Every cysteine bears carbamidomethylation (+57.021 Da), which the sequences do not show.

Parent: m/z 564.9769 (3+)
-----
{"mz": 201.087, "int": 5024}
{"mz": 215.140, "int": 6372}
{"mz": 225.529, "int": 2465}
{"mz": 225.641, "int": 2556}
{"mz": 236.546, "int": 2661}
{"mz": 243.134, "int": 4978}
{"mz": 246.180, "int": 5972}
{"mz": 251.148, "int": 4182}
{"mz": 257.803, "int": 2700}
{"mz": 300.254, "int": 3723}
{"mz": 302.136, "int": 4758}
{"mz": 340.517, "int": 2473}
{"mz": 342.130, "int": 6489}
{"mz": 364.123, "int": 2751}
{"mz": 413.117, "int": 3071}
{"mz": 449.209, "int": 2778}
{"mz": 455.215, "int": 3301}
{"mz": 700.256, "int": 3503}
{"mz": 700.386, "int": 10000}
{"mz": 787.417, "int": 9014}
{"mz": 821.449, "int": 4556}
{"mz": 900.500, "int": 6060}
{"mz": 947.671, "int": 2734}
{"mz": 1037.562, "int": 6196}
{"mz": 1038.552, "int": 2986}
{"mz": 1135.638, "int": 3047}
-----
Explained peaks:
y2 +VK	246.180
y6	700.386
y7 +S	787.417
y8 +L	900.500
y9 +H	1037.562
b3 +TAE	302.136
int PED	342.130
int PEDL	455.215
First choice: TAELLQHLSPEDLVK (prob. 0.90)
Modified residues: none
Formula: C75H125N19O25
Error: -0.3 ppm
Backbone bonds with an ion: 6 of 14
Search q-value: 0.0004
Protein match: ATP-dependent Clp protease ATP-binding subunit ClpX (clpX, B1XN45)
Protein positions: 302-316
Precursor neutral mass: 1691.909 Da
Stretches of unproven order: T1-E3, L4-Q6, P10-L13, V14-K15

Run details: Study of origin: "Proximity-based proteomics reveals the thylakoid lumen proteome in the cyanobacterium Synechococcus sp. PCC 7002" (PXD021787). The study's record names Synechococcus sp. and Picosynechococcus sp. PCC 7002. The sample: strain: PCC 7002; material: cells; medium: A+ medium, 37 °C, continuous light; treatment: biotin-phenol 2.5 mM 30 min then H2O2 10 mM 1 min (APEX2 labelling); extract: streptavidin enrichment of biotinylated proteins, on-bead trypsin digest. Enzymatic digestion was performed using trypsin. Which instrument? Q Exactive HF-X. Processing: isotope clusters collapsed and converted to charge 1; other peaks left as measured.